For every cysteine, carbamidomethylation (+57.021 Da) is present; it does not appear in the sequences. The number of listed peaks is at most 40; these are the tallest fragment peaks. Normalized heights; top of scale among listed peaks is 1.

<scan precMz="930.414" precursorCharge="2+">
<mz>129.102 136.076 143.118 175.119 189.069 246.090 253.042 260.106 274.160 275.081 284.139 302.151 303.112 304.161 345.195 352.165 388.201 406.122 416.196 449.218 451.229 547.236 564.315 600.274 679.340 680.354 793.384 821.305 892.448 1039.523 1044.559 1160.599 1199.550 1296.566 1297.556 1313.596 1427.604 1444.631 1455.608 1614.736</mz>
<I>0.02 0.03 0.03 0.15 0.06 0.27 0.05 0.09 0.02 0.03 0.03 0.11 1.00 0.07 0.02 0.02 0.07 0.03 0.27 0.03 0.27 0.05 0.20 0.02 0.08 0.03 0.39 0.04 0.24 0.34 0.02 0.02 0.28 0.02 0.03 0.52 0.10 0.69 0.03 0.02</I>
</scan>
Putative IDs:
* [+43.0058]-AMGIMNCFVNDIFER, high
PTMs: carbamylation on the N-terminus; Chemical formula: C79H122N22O24S3; Calculated monoisotopic mass: 1858.8164 Da; Matched intensity: 92%; Bonds covered: 13 of 14; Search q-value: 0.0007; Observed mass: 1858.813 Da
Annotated peaks: 175.119 (y1) | 189.069 (int. MG) | 246.090 (b2) | 275.081 (int. NC) | 302.151 (int. MGI) | 303.112 (b3) | 304.161 (y2) | 388.201 (a4) | 406.122 (int. MNC) | 416.196 (b4) | 451.229 (y3) | 547.236 (b5) | 564.315 (y4) | 600.274 (y9(2+)) | 679.340 (y5) | 793.384 (y6) | 821.305 (b7) | 892.448 (y7) | 1039.523 (y8) | 1199.550 (y9) | 1296.566 (y10-17) | 1313.596 (y10) | 1427.604 (y11-17) | 1444.631 (y11) | 1614.736 (y13)

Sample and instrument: Taxonomy: Nematostella vectensis. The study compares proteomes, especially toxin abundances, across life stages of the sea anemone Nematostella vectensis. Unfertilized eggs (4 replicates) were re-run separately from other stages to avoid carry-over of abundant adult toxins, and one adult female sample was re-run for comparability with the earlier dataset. Proteins were proteolysed with trypsin. Source instrument: Q Exactive. Where isotope peaks gave a fragment's charge, it was converted to its singly charged m/z.